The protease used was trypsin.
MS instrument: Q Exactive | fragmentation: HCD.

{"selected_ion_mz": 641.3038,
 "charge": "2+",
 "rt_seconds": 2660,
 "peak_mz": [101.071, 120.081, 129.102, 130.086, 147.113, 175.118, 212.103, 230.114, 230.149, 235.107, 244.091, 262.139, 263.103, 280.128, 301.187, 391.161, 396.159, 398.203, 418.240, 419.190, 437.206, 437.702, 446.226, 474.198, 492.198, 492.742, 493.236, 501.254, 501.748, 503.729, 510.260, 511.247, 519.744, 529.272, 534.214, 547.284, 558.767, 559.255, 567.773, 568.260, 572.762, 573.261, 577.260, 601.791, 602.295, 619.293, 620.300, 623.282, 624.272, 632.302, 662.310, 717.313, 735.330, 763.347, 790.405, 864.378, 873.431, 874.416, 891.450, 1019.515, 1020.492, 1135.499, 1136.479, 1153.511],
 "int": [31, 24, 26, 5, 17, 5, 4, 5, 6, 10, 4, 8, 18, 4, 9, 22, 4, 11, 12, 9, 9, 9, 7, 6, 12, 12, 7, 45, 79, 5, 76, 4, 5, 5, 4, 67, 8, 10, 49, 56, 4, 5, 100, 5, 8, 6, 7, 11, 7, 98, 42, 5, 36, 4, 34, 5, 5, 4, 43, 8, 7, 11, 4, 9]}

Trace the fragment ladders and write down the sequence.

The precursor is at m/z 641.3038, its charge is 2+, and its neutral mass is 1280.593 Da.

y series (read from the C-terminus; start 19.018, water plus a proton):
y1 147.113: +128.095 = K
y2 262.139: +115.026 = D
y3 418.240: +156.101 = R
y4 547.284: +129.044 = E
y5 662.310: +115.026 = D
y6 790.405: +128.095 = K
y7 891.450: +101.045 = T
y8 1019.515: +128.065 = Q
Remaining mass between the last y ion and MH+: 262.09 = a gap consistent with D + F, or M + M

b series from the N-terminal end, starting value H+ (1.007):
b2 263.103: +262.096 = a gap consistent with D + F, or M + M
b3 391.161: +128.058 = Q
b5 620.300: +229.139 = a gap consistent with K + T
b6 735.330: +115.030 = D
b7 864.378: +129.048 = E
b9 1135.499: +271.121 = a gap consistent with D + R
MH+ - H2O - last b ion: 128.09 = K

Reading, N- to C-terminus: <gap 262.096>QTKDERDK (unresolved stretches are given as masses).

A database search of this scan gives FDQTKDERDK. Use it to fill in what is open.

FD accounts for the 262.096 gap (calc. 262.095).
The whole peptide comes to 1280.600 Da, against 1280.593 measured.

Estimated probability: 0.90
Explained peaks:
632.302  parent-H2O^2
501.748  y8-NH3^2
510.260  y8^2
547.284  y4
568.260  b9^2
567.773  y9^2
501.254  y8-H2O^2
891.450  y7
662.310  y5
735.330  b6
790.405  y6
101.071  imm Q
129.102  y1-H2O
120.081  imm F
391.161  b3
263.103  b2
147.113  y1
418.240  y3
1135.499  b9
559.255  b9-H2O^2
235.107  a2
602.295  b5-H2O
1019.515  y8
262.139  y2
558.767  y9-H2O^2
446.226  y7^2
620.300  b5
474.198  b4-H2O
230.149  TK internal
864.378  b7
230.114  QT internal
529.272  y4-H2O
130.086  y1-NH3
717.313  b6-H2O
212.103  QT-H2O internal
244.091  DQ internal